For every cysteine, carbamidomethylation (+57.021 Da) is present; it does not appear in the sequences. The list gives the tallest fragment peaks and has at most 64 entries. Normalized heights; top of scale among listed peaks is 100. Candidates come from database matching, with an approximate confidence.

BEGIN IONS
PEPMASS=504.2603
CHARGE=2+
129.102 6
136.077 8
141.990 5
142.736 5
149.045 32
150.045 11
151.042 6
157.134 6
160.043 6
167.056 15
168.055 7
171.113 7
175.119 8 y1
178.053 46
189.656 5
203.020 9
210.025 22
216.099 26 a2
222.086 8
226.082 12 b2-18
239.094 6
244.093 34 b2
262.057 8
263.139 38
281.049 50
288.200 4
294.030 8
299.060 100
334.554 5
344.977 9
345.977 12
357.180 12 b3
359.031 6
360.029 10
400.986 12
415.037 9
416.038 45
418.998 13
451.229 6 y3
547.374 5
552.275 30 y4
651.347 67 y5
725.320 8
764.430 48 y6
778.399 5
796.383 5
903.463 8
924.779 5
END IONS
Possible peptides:
- NEIVTFER	firm
Elemental formula: C44H70N12O15; Theoretical neutral mass: 1006.5084 Da; Precursor mass error: -2.3 ppm; Share of listed intensity explained: 30%; Backbone bonds with an ion: 5 of 7; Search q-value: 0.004; From protein: RNA-binding protein FXR1 (FXR1, P51114); Location: 104-111; Organism: Homo sapiens; Observed mass: 1006.506 Da; Order taken from the database: N1-E2, F6-E7

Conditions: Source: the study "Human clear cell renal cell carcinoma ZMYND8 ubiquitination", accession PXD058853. The sample under study is from Homo sapiens. The study asks how the ubiquitin ligase adaptor SPOP modifies ZMYND8 in clear cell renal cell carcinoma and drives mTOR inhibitor resistance. For this dataset, tagged ZMYND8 was co-expressed with ubiquitin and SPOP in 293T cells and immunopurified (anti-HA or anti-Flag) to map ubiquitination sites. Sample details: strain: HEK293T; material: cell lysate immunoprecipitate; genotype: overexpression of tagged ZMYND8, ubiquitin and SPOP. Digested with trypsin. What were the spectra measured on? LTQ Orbitrap Elite. Processing: isotope clusters collapsed and converted to charge 1; other peaks left as measured.